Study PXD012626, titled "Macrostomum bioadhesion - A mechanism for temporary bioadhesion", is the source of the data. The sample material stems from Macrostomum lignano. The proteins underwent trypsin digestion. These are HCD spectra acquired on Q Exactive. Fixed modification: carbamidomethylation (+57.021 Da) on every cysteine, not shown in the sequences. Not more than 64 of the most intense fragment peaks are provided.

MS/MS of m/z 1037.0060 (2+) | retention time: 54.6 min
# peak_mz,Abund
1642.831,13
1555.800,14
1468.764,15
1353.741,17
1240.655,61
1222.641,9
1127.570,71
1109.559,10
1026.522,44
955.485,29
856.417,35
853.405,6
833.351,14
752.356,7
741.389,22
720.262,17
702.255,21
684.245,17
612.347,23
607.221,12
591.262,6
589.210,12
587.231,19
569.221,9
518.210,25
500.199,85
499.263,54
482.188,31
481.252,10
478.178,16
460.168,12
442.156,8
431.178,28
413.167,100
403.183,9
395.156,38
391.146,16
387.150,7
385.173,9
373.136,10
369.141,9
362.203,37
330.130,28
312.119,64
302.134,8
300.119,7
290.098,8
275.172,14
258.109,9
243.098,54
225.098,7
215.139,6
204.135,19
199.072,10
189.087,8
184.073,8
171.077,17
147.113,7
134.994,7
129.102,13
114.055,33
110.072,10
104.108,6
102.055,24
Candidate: [+42.0106]-AESTSSDILTAVDELHSAGK (prob. 0.99)
Calculated mass: 2071.9910 Da
Error: +3.1 ppm
Matched intensity: 81%
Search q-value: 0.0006
Peak annotations: y1 (147.113) | y2 (204.135) | y3 (275.172) | y4 (362.203) | y5 (499.263) | y6 (612.347) | y7 (741.389) | y8 (856.417) | y9 (955.485) | y10 (1026.522) | y11 (1127.570) | y12 (1240.655) | y13 (1353.741) | y14 (1468.764) | y15 (1555.800) | y16 (1642.831) | b1 (114.055) | b2 (243.098) | b3 (330.130) | b4 (431.178) | b5 (518.210) | b7 (720.262) | b8 (833.351) | y1-18 (129.102) | y5-18 (481.252) | y11-18 (1109.559) | y12-18 (1222.641) | b3-18 (312.119) | b4-18 (413.167) | b5-18 (500.199) | b6-18 (587.231) | b7-18 (702.255) | a3 (302.134) | a4 (403.183) | ST-18 internal (171.077) | ST internal (189.087) | LT internal (215.139) | HS internal (225.098) | SSD internal (290.098) | TSSD internal (391.146) | imm. E (102.055) | imm. H (110.072)